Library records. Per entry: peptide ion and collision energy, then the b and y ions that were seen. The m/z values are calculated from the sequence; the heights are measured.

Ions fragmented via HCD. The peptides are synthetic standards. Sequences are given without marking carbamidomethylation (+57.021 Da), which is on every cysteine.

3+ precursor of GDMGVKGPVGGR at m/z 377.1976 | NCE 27
173.056 | 16 <b2>
175.119 | 9 <y1>
232.140 | 2 <y2>
243.145 | 4 <y5(2+)>
271.656 | 2 <y6(2+)>
289.162 | 48 <y3>
304.096 | 2 <b3>
335.703 | 57 <y7(2+)>
385.238 | 11 <y8(2+)>
388.230 | 20 <y4>
413.748 | 84 <y9(2+)>
479.269 | 53 <y10(2+)>
485.283 | 30 <y5>
542.305 | 100 <y6>
645.302 | 9 <b7>
670.399 | 23 <y7>
826.489 | 2 <y9>

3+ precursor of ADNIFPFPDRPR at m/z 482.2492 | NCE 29
175.119 | 2 <y1>
187.071 | 10 <b2>
214.640 | 3 <y3(2+)>
272.172 | 3 <y2>
301.114 | 17 <b3>
320.680 | 8 <y5(2+)>
394.214 | 6 <y6(2+)>
414.198 | 2 <b4>
428.273 | 12 <y3>
442.741 | 77 <y7(2+)>
516.275 | 100 <y8(2+)>
561.267 | 1 <b5>
572.817 | 21 <y9(2+)>
629.838 | 36 <y10(2+)>
640.353 | 12 <y5>
687.352 | 12 <y11(2+)>
787.421 | 3 <y6>
884.474 | 7 <y7>
1031.542 | 1 <y8>

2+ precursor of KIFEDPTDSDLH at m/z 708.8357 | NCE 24
156.077 | 100 <y1>
242.186 | 25 <b2>
269.161 | 59 <y2>
384.188 | 3 <y3>
389.255 | 9 <b3>
392.677 | 1 <y7(2+)>
450.191 | 1 <y8(2+)>
471.220 | 22 <y4>
518.297 | 11 <b4>
574.759 | 1 <b10(2+)>
586.247 | 4 <y5>
588.246 | 5 <y10(2+)>
633.324 | 53 <b5>
644.788 | 4 <y11(2+)>
687.294 | 4 <y6>
730.377 | 1 <b6>
784.347 | 62 <y7>
831.425 | 2 <b7>
899.374 | 18 <y8>
946.452 | 10 <b8>
1028.417 | 10 <y9>
1033.484 | 1 <b9>
1148.511 | 20 <b10>
1175.485 | 28 <y10>
1261.595 | 8 <b11>
1288.569 | 2 <y11>

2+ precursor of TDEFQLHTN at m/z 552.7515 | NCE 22
133.061 | 8 <y1>
217.082 | 100 <b2>
234.108 | 16 <y2>
306.659 | 1 <y5(2+)>
346.124 | 58 <b3>
371.167 | 39 <y3>
380.193 | 2 <y6(2+)>
436.201 | 3 <b7(2+)>
444.714 | 12 <y7(2+)>
484.251 | 42 <y4>
486.725 | 6 <b8(2+)>
493.193 | 22 <b4>
502.228 | 8 <y8(2+)>
612.310 | 50 <y5>
621.251 | 15 <b5>
734.336 | 13 <b6>
759.378 | 76 <y6>
871.394 | 18 <b7>
888.421 | 79 <y7>
972.442 | 7 <b8>
1003.448 | 13 <y8>

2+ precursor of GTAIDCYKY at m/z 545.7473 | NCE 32
159.076 | 22 <b2>
182.081 | 37 <y1>
230.114 | 9 <b3>
310.176 | 43 <y2>
431.194 | 3 <y6(2+)>
455.210 | 3 <b8(2+)>
473.239 | 17 <y3>
517.237 | 12 <y8(2+)>
633.270 | 28 <y4>
748.297 | 100 <y5>
861.381 | 45 <y6>
932.418 | 41 <y7>

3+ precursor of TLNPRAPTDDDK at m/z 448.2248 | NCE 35
147.113 | 45 <y1>
189.087 | 1 <y3(2+)>
215.139 | 26 <b2>
262.140 | 65 <y2>
329.182 | 2 <b3>
345.651 | 1 <y6(2+)>
377.167 | 19 <y3>
426.235 | 2 <b4>
426.240 | 2 <b8(2+)>
459.220 | 4 <y8(2+)>
483.754 | 5 <b9(2+)>
492.194 | 4 <y4>
507.746 | 59 <y9(2+)>
564.768 | 100 <y10(2+)>
621.310 | 19 <y11(2+)>
690.294 | 6 <y6>
761.331 | 6 <y7>
1014.485 | 2 <y9>

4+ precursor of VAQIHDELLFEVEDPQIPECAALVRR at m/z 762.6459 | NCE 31
171.113 | 1 <b2>
175.119 | 3 <y1>
299.171 | 1 <b3>
397.196 | 1 <b7(2+)>
412.255 | 1 <b4>
423.242 | 1 <y7(2+)>
453.738 | 2 <b8(2+)>
470.594 | 8 <y12(3+)>
487.764 | 1 <y8(2+)>
508.937 | 1 <y13(3+)>
510.280 | 3 <b9(2+)>
536.290 | 11 <y9(2+)>
549.314 | 1 <b5>
583.814 | 3 <b10(2+)>
592.832 | 4 <y10(2+)>
648.335 | 4 <b11(2+)>
656.861 | 3 <y11(2+)>
664.341 | 1 <b6>
697.869 | 1 <b12(2+)>
705.388 | 100 <y12(2+)>
762.901 | 17 <y13(2+)>
793.384 | 6 <b7>
819.904 | 1 <b14(2+)>
827.422 | 18 <y14(2+)>
845.477 | 1 <y7>
876.957 | 13 <y15(2+)>
879.443 | 1 <y22(3+)>
906.468 | 14 <b8>
932.460 | 2 <b16(2+)>
941.478 | 8 <y16(2+)>
958.488 | 1 <b25(3+)>
1015.012 | 6 <y17(2+)>
1019.552 | 13 <b9>
1071.573 | 2 <y9>
1166.620 | 3 <b10>
1295.663 | 4 <b11>
1638.801 | 1 <b14>

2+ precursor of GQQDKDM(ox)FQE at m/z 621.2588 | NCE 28
148.060 | 26 <y1>
186.087 | 100 <b2>
276.119 | 31 <y2>
314.146 | 16 <b3>
336.651 | 1 <b6(2+)>
410.169 | 14 <b7(2+)>
423.187 | 15 <y3>
429.173 | 9 <b4>
483.703 | 36 <b8(2+)>
528.719 | 12 <y8(2+)>
547.732 | 25 <b9(2+)>
557.268 | 5 <b5>
570.223 | 2 <y4>
592.748 | 2 <y9(2+)>
672.295 | 11 <b6>
685.250 | 2 <y5>
813.345 | 10 <y6>
819.330 | 51 <b7>
928.372 | 27 <y7>
966.399 | 49 <b8>
1056.430 | 40 <y8>
1094.457 | 8 <b9>

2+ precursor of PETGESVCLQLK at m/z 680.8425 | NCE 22
147.113 | 34 <y1>
227.103 | 100 <b2>
260.197 | 16 <y2>
328.150 | 29 <b3>
385.172 | 5 <b4>
388.255 | 7 <y3>
501.340 | 8 <y4>
514.214 | 30 <b5>
567.795 | 10 <y10(2+)>
632.316 | 16 <y11(2+)>
661.370 | 34 <y5>
760.439 | 13 <y6>
847.471 | 31 <y7>
976.513 | 11 <y8>
1033.535 | 26 <y9>
1101.488 | 9 <b10>
1134.582 | 68 <y10>
1263.625 | 12 <y11>

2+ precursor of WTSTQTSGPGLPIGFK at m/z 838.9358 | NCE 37
147.113 | 11 <y1>
288.134 | 11 <b2>
294.181 | 7 <y2>
351.203 | 34 <y3>
375.166 | 2 <b3>
414.753 | 1 <y8(2+)>
464.287 | 7 <y4>
476.214 | 1 <b4>
561.340 | 100 <y5>
604.273 | 1 <b5>
674.424 | 6 <y6>
731.445 | 3 <y7>
828.498 | 18 <y8>
885.519 | 17 <y9>
972.551 | 13 <y10>
1073.599 | 11 <y11>
1201.658 | 1 <y12>
1302.705 | 2 <y13>
1389.737 | 3 <y14>

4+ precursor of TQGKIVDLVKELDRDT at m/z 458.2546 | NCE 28
120.066 | 2 <y1>
208.119 | 1 <b4(2+)>
230.114 | 24 <b2>
235.092 | 1 <y2>
264.661 | 1 <b5(2+)>
287.135 | 1 <b3>
310.156 | 1 <y5(2+)>
314.195 | 3 <b6(2+)>
363.536 | 1 <y9(3+)>
371.708 | 3 <b7(2+)>
374.677 | 1 <y6(2+)>
391.194 | 8 <y3>
404.571 | 1 <b11(3+)>
415.230 | 5 <b4>
428.250 | 1 <b8(2+)>
434.902 | 1 <y11(3+)>
438.725 | 58 <y7(2+)>
442.266 | 1 <b12(3+)>
472.596 | 1 <y12(3+)>
488.259 | 17 <y8(2+)>
506.221 | 14 <y4>
515.294 | 4 <y13(3+)>
528.314 | 12 <b5>
534.302 | 100 <y14(3+)>
544.801 | 26 <y9(2+)>
570.984 | 34 <b15(3+)>
576.988 | 26 <y15(3+)>
602.314 | 65 <y10(2+)>
606.353 | 1 <b11(2+)>
619.305 | 17 <y5>
627.382 | 2 <b6>
651.849 | 29 <y11(2+)>
708.391 | 35 <y12(2+)>
742.409 | 2 <b7>
748.347 | 23 <y6>
772.438 | 1 <y13(2+)>
800.949 | 1 <y14(2+)>
855.493 | 1 <b8>
876.442 | 12 <y7>
954.562 | 1 <b9>
975.511 | 3 <y8>
1203.622 | 1 <y10>

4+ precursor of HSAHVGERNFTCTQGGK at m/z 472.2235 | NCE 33
131.081 | 6 <y3(2+)>
147.113 | 49 <y1>
204.134 | 25 <y2>
217.101 | 33 <b4(2+)>
225.098 | 24 <b2>
261.156 | 23 <y3>
296.135 | 18 <b3>
379.185 | 10 <b10(3+)>
389.214 | 14 <y4>
412.867 | 13 <b11(3+)>
433.194 | 66 <b4>
490.262 | 16 <y5>
494.739 | 14 <b9(2+)>
568.273 | 11 <b10(2+)>
618.797 | 9 <b11(2+)>
649.301 | 8 <y11(2+)>
650.293 | 28 <y6>
677.812 | 100 <y12(2+)>
727.346 | 32 <y13(2+)>
751.340 | 9 <y7>

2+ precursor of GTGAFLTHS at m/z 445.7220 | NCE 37
159.076 | 31 <b2>
216.098 | 6 <b3>
243.109 | 100 <y2>
287.135 | 4 <b4>
302.658 | 5 <y5(2+)>
344.156 | 54 <y3>
457.241 | 34 <y4>
604.309 | 18 <y5>
675.346 | 3 <y6>
732.367 | 9 <y7>